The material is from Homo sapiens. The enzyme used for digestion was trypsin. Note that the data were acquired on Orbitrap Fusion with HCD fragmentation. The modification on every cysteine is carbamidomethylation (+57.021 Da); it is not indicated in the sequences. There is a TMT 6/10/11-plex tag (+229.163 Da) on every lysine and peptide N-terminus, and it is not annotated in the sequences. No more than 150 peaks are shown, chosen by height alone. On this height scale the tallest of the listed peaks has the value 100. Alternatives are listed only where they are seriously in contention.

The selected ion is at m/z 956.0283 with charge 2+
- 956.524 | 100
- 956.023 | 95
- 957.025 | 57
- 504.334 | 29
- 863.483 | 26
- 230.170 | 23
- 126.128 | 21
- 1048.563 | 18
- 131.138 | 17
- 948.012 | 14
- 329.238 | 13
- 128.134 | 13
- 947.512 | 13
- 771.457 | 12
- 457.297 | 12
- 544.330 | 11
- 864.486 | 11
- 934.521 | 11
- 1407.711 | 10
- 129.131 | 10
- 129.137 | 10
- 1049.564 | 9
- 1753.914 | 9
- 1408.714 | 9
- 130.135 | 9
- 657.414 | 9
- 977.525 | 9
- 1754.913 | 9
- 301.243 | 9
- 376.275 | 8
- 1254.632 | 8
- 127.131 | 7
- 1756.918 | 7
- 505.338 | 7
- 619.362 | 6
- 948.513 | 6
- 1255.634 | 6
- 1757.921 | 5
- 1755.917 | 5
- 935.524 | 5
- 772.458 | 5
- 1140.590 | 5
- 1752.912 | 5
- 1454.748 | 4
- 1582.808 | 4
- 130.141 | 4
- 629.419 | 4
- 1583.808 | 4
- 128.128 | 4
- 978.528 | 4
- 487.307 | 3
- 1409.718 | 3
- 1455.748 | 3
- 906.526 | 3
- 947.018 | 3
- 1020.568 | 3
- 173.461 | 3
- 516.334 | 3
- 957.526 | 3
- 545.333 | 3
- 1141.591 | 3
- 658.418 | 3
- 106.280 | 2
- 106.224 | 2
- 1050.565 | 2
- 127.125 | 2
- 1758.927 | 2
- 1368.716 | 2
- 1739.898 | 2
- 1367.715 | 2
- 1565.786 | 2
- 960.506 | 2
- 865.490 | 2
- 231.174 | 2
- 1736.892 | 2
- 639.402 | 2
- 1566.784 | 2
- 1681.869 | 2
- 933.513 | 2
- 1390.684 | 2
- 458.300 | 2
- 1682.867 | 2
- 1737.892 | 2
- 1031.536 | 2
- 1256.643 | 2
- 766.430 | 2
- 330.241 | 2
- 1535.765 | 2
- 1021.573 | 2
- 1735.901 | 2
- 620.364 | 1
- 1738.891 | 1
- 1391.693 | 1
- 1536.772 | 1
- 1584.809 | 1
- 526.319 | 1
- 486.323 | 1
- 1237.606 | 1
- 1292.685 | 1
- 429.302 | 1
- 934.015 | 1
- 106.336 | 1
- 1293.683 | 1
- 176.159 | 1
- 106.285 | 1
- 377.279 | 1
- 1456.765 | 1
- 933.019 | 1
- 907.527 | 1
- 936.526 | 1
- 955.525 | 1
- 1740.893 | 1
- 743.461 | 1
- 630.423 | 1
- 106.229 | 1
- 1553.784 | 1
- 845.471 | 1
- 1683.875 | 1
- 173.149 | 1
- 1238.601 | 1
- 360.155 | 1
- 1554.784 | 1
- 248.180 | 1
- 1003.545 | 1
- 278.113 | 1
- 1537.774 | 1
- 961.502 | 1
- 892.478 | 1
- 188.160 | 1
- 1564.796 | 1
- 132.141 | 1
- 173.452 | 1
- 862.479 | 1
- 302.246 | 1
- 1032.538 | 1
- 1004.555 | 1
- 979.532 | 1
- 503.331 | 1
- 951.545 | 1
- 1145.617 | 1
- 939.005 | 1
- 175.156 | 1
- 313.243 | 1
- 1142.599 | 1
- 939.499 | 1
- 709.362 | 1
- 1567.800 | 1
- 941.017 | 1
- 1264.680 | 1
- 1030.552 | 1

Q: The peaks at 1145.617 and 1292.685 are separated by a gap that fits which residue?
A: The gap amounts to 147.068; the matching residue is phenylalanine (F) at residue mass 147.068.

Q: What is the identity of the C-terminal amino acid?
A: Lysine, written K.

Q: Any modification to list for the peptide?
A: None.

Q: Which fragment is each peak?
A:
- reporter, 126.128
- reporter, 127.125
- reporter, 127.131
- reporter, 128.128
- reporter, 128.134
- reporter, 129.131
- reporter, 129.137
- reporter, 130.135
- reporter, 130.141
- reporter, 131.138
- reporter 13C, 132.141
- intact tag, 230.170
- intact tag 13C, 231.174
- internal NY, 278.113
- a_1+, 301.243
- a_1+ 13C, 302.246
- b_1+, 329.238
- b_1+ 13C, 330.241
- internal PFD, 360.155
- y_1+, 376.275
- y_1+ 13C, 377.279
- a_2+, 429.302
- b_2+, 457.297
- b_2+ 13C, 458.300
- y_2-H2O+, 486.323
- y_2-NH3+, 487.307
- y_2+, 504.334
- y_2+ 13C, 505.338
- a_3+, 516.334
- b_3-H2O+, 526.319
- b_3+, 544.330
- b_3+ 13C, 545.333
- y_3+, 619.362
- y_3+ 13C, 620.364
- a_4+, 629.419
- a_4+ 13C, 630.423
- b_4-H2O+, 639.402
- b_4+, 657.414
- b_4+ 13C, 658.418
- a_5+, 743.461
- y_4+, 766.430
- b_5+, 771.457
- b_5+ 13C, 772.458
- y_5-H2O+, 845.471
- y_5+, 863.483
- y_5+ 13C, 864.486
- y_5+ 13C2, 865.490
- a_6+, 906.526
- a_6+ 13C, 907.527
- b_6+, 934.521
- b_6+ 13C, 935.524
- b_6+ 13C2, 936.526
- precursor-H2O++, 947.018
- precursor-NH3++, 947.512
- precursor-NH3++ 13C, 948.012
- precursor-NH3++ 13C2, 948.513
- precursor++, 956.023
- precursor++ 13C, 956.524
- precursor++ 13C2, 957.025
- precursor++ 13C3, 957.526
- y_6-NH3+, 960.506
- y_6-NH3+ 13C, 961.502
- y_6+, 977.525
- y_6+ 13C, 978.528
- y_6+ 13C2, 979.532
- a_7+, 1020.568
- a_7+ 13C, 1021.573
- b_7-H2O+, 1030.552
- b_7-NH3+, 1031.536
- b_7-NH3+ 13C, 1032.538
- b_7+, 1048.563
- b_7+ 13C, 1049.564
- b_7+ 13C2, 1050.565
- y_7+, 1140.590
- y_7+ 13C, 1141.591
- y_7+ 13C2, 1142.599
- b_8+, 1145.617
- y_8-NH3+, 1237.606
- y_8-NH3+ 13C, 1238.601
- y_8+, 1254.632
- y_8+ 13C, 1255.634
- y_8+ 13C2, 1256.643
- b_9+, 1292.685
- b_9+ 13C, 1293.683
- y_9+, 1367.715
- y_9+ 13C, 1368.716
- b_10-NH3+, 1390.684
- b_10-NH3+ 13C, 1391.693
- b_10+, 1407.711
- b_10+ 13C, 1408.714
- b_10+ 13C2, 1409.718
- y_10+, 1454.748
- y_10+ 13C, 1455.748
- b_11+, 1535.765
- b_11+ 13C, 1536.772
- b_11+ 13C2, 1537.774
- y_11-H2O+, 1564.796
- y_11-NH3+, 1565.786
- y_11-NH3+ 13C, 1566.784
- y_11-NH3+ 13C2, 1567.800
- y_11+, 1582.808
- y_11+ 13C, 1583.808
- y_11+ 13C2, 1584.809

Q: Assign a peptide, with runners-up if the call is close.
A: VQSINYNPFDQK
Match confidence: good, 90%